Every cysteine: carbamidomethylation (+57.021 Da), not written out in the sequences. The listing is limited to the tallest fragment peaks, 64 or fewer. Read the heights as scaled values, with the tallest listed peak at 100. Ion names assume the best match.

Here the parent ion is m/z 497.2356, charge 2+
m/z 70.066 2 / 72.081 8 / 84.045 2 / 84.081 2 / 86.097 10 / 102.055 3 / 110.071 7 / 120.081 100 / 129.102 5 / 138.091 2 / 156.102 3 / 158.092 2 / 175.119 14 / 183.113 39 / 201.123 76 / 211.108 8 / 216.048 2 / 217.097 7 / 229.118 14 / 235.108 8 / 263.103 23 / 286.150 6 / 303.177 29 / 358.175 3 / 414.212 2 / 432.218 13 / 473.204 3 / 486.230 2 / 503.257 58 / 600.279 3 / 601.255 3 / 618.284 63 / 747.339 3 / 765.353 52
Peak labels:
y(1) +R: 175.119
y(2) +Q: 303.177
y(3) +E: 432.218
y(4) +A: 503.257
y(5) +D: 618.284
y(6) +F: 765.353
b(2) +EV: 229.118
y(1)-NH3: 158.092
y(2)-NH3: 286.150
y(3)-H2O: 414.212
y(4)-NH3: 486.230
y(5)-H2O: 600.279
y(5)-NH3: 601.255
y(6)-H2O: 747.339
b(2)-H2O: 211.108
b(3)-H2O: 358.175
b(4)-H2O: 473.204
a(1): 102.055
a(2): 201.123
internal-FD-CO: 235.108
internal-FD: 263.103
immonium V: 72.081
immonium E-H2O: 84.045
immonium F: 120.081
Best candidate: EVFDAEQR, probability 99%
Calculated mass: 992.4563 Da
Precursor mass error: +0.3 ppm
Matched intensity: 86%
Bonds covered: 6 of 7
From protein: Catalase (NMQ05_17620, A0ACD4B5A3)
Measured neutral mass: 992.457 Da
Stretches of unproven order: E1-V2

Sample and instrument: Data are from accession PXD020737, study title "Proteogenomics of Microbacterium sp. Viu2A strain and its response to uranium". Sample source (organism): Microbacterium sp. Shotgun proteomics of the bacterium Microbacterium sp. Viu2A exposed to 10 µM uranyl nitrate versus an unexposed control. Cells were sampled 30 min, 4 h and 24 h after exposure, and proteins were identified against a database derived from the strain's complete genome. Recorded for this sample: strain: Viu2A. Enzyme: trypsin. Which instrument? Q Exactive HF.